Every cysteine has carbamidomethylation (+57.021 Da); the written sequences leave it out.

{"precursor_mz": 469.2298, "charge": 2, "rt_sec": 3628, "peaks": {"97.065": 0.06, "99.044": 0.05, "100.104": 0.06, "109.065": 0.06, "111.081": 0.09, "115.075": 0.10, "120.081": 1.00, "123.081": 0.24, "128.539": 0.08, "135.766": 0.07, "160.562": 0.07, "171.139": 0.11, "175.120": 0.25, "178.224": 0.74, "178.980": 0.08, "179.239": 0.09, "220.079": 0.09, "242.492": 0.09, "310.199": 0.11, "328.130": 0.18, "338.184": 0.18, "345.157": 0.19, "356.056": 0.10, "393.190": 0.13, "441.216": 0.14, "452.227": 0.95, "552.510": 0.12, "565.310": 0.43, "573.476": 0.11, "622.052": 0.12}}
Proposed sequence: [-17.0265]-QNFLNYR (98%)
Formula: C43H60N12O12; Theoretical neutral mass: 936.4454 Da; Error: -0.3 ppm; Bond coverage: 4 of 6; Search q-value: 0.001; Protein: PHAX domain-containing protein, putative (PBANKA_0506100, A0A509AG33); Location: 499-505; Taxon: Plasmodium berghei
Fragment ions:
- 120.08: imm(F)
- 175.12: y1
- 338.18: y2
- 345.16: a3
- 452.23: y3
- 565.31: y4

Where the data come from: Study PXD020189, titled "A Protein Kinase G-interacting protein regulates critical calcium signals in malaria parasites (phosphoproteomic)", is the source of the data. Organism of origin: Plasmodium berghei ANKA. The digesting enzyme was trypsin. Spectra were acquired on Orbitrap Fusion Lumos.